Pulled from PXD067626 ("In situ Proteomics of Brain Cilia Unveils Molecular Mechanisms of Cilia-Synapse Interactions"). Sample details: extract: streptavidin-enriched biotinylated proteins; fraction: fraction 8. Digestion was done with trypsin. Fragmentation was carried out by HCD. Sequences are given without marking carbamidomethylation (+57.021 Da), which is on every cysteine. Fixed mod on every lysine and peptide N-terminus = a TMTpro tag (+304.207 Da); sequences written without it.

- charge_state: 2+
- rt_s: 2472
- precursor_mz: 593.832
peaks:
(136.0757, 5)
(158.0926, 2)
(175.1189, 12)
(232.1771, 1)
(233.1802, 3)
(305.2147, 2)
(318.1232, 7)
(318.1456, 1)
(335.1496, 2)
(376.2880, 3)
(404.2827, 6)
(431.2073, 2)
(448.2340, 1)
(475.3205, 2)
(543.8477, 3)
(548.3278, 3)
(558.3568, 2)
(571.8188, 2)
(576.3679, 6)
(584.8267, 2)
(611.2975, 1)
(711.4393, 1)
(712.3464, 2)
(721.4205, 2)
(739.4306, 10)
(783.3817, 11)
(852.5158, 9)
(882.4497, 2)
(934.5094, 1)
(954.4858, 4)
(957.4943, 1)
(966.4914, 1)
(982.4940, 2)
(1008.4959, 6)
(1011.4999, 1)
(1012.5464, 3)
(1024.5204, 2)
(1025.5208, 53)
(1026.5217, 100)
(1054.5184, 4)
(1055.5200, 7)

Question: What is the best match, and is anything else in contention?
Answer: VATYLCR
Match confidence: 0.99

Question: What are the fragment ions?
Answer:
- imm Y, 136.0757
- y1-NH3, 158.0926
- y1, 175.1189
- intact tag, 305.2147
- y2-NH3, 318.1232
- y2, 335.1496
- a1, 376.2880
- b1, 404.2827
- y3-NH3, 431.2073
- y3, 448.2340
- b2, 475.3205
- b3-H2O, 558.3568
- b3, 576.3679
- precursor-H2O++, 584.8267
- y4, 611.2975
- a4, 711.4393
- y5, 712.3464
- b4-H2O, 721.4205
- b4, 739.4306
- y6, 783.3817
- b5, 852.5158
- b6, 1012.5464

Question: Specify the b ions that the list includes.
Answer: b1, b2, b3, b4, b5 and b6.

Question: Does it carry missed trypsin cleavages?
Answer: The peptide contains none.

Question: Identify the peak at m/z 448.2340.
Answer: You are looking at y3 at m/z 448.2340, which corresponds to the last 3 residues (LCR), charge 1+.

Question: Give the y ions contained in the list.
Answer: y1, y2, y3, y4, y5 and y6.